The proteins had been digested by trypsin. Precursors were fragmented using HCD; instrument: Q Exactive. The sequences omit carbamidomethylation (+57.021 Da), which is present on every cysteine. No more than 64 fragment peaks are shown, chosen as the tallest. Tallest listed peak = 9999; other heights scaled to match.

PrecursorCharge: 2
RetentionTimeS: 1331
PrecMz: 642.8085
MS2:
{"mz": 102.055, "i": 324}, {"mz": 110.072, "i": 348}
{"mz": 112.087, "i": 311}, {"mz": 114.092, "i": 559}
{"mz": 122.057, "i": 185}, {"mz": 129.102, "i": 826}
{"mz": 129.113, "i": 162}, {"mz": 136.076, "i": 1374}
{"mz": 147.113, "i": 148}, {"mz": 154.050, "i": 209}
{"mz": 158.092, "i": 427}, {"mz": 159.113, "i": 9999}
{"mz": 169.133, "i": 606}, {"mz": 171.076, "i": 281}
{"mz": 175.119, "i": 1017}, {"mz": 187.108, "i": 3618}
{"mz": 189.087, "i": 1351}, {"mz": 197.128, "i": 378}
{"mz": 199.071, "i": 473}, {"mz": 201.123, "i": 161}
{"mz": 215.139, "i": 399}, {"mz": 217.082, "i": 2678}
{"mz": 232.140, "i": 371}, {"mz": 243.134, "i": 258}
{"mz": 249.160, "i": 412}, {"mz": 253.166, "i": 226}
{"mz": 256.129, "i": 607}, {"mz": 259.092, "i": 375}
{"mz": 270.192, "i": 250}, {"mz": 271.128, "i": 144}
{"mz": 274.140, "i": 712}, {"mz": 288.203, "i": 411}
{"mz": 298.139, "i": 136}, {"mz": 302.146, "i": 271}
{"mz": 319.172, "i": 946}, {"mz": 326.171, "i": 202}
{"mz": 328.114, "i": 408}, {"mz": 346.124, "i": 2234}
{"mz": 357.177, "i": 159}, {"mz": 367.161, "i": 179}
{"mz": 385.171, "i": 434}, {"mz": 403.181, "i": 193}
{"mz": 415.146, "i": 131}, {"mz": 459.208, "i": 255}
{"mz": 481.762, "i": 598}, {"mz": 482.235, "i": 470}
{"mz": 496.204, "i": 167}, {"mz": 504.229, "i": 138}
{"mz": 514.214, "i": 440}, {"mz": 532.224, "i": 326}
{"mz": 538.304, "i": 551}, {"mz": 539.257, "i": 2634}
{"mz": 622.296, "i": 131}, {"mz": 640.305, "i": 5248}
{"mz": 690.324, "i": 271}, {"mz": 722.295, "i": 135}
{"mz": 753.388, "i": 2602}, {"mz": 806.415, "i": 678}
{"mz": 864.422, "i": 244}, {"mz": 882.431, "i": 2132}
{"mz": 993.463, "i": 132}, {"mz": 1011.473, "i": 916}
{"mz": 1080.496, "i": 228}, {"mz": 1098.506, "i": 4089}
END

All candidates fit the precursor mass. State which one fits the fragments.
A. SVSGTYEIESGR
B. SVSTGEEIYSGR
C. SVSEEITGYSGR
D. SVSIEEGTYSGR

C. b and y ions that find a matching peak: 7 for A, 8 for B, 14 for C and 10 for D.

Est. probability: 99%
Assigned peaks:
immonium E	102.06
immonium R-NH3	112.09
immonium R	129.11
immonium Y	136.08
y(1)-NH3	158.09
a(2)	159.11
y(1)	175.12
b(2)	187.11
internal-SE-CO	189.09
internal-IT-H2O	197.13
internal-SE-H2O	199.07
internal-IT	215.14
internal-SE	217.08
y(2)	232.14
internal-EI	243.13
b(3)-H2O	256.13
internal-EE	259.09
b(3)	274.14
y(3)-NH3	302.15
y(3)	319.17
internal-SEE-H2O	328.11
internal-SEE	346.12
b(4)-H2O	385.17
b(4)	403.18
internal-SEEI	459.21
y(4)	482.24
a(5)	504.23
b(5)-H2O	514.21
b(5)	532.22
y(5)	539.26
y(6)-H2O	622.30
y(6)	640.31
y(7)	753.39
y(8)-H2O	864.42
y(8)	882.43
y(9)-H2O	993.46
y(9)	1011.47
y(10)-H2O	1080.50
y(10)	1098.51